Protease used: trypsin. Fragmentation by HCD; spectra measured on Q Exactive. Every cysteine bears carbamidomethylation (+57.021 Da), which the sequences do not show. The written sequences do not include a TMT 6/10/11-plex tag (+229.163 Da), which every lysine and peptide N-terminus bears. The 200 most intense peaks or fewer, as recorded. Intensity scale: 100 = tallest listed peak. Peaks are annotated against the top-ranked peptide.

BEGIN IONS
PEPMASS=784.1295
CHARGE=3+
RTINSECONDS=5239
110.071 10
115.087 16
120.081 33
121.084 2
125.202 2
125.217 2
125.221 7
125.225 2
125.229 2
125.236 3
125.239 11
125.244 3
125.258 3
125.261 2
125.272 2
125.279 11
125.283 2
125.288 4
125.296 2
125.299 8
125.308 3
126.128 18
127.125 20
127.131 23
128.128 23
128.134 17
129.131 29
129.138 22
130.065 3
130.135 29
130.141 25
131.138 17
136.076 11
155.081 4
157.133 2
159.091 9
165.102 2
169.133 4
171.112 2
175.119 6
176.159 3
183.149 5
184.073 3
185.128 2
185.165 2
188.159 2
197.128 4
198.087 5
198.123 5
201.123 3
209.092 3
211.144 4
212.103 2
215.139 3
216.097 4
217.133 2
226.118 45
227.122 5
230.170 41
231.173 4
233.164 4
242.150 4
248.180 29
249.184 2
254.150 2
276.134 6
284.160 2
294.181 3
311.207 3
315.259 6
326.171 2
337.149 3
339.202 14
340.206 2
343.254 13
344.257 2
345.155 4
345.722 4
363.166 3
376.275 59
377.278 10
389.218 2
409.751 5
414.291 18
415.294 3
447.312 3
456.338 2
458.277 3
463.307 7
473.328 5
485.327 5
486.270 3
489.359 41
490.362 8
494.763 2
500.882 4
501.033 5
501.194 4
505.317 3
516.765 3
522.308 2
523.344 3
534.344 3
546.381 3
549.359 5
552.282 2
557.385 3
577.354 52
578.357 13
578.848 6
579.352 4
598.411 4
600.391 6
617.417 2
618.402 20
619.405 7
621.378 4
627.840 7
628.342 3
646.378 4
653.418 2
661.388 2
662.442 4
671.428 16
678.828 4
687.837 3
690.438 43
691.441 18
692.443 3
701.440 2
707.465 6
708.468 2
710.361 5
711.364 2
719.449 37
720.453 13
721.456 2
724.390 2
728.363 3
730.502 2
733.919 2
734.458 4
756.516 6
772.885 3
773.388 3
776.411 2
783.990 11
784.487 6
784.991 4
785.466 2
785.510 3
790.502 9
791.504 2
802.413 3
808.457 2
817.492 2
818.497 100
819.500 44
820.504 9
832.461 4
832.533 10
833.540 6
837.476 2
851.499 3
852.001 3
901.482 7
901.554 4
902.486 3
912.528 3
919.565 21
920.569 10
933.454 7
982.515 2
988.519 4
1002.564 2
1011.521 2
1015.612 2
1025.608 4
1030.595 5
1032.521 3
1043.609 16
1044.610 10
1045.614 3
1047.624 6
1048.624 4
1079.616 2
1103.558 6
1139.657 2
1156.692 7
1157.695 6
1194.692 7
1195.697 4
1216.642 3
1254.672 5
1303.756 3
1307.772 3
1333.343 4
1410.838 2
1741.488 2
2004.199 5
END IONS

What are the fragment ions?
376.275 [y1 +K] | 489.359 [y2 +L] | 618.402 [y3 +E] | 719.449 [y4 +T] | 832.533 [y5 +L] | 919.565 [y6 +S] | 1047.624 [y7 +Q] | 1194.692 [y8 +F] | 1307.772 [y9 +L] | 343.254 [b1 +L] | 414.291 [b2 +A] | 577.354 [b3 +Y] | 690.438 [b4 +I] | 818.497 [b5 +Q] | 1043.609 [b7 +PQ] | 1156.692 [b8 +L] | 1303.756 [b9 +F] | 600.391 [y3-18] | 701.440 [y4-18] | 901.554 [y6-18] | 1030.595 [y7-17] | 1139.657 [b8-17] | 315.259 [a1] | 549.359 [a3] | 662.442 [a4] | 790.502 [a5] | 1015.612 [a7] | 197.128 [int(LT-18)] | 198.087 [int(QS-18)] | 198.123 [int(QP-28)] | 201.123 [int(SL)] | 215.139 [int(LT)] | 216.097 [int(QS)] | 226.118 [int(QP)] | 242.150 [int(IQ)] | 276.134 [int(FQ)] | 339.202 [int(IQP)] | 345.155 [int(FQS-18)] | 363.166 [int(FQS)] | 389.218 [int(QLF)] | 486.270 [int(PQLF)] | 120.081 [imm. F] | 136.076 [imm. Y] | 230.170 [tag ion] | 126.128 [reporter] | 127.125 [reporter] | 127.131 [reporter] | 128.128 [reporter] | 128.134 [reporter] | 129.131 [reporter] | 129.138 [reporter] | 130.135 [reporter] | 130.141 [reporter] | 131.138 [reporter] | 121.084 [imm. F M+1] | 227.122 [int(QP) M+1] | 231.173 [tag ion M+1] | 340.206 [int(IQP) M+1] | 344.257 [b1 M+1] | 377.278 [y1 M+1] | 415.294 [b2 M+1] | 490.362 [y2 M+1] | 578.357 [b3 M+1] | 619.405 [y3 M+1] | 691.441 [b4 M+1] | 692.443 [b4 M+2] | 720.453 [y4 M+1] | 721.456 [y4 M+2] | 791.504 [a5 M+1] | 819.500 [b5 M+1] | 820.504 [b5 M+2] | 833.540 [y5 M+1] | 920.569 [y6 M+1] | 1044.610 [b7 M+1] | 1045.614 [b7 M+2] | 1048.624 [y7 M+1] | 1157.695 [b8 M+1] | 1195.697 [y8 M+1]

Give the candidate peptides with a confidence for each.
LAYIQPQLFQSLTELK
Confidence: 99%

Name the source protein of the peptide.
Insulin-like growth factor binding protein, acid labile subunit (igfals, A0A8C4ZS41), residues 200 to 215.

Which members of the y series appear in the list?
y1, y2, y3, y4, y5, y6, y7, y8 and y9.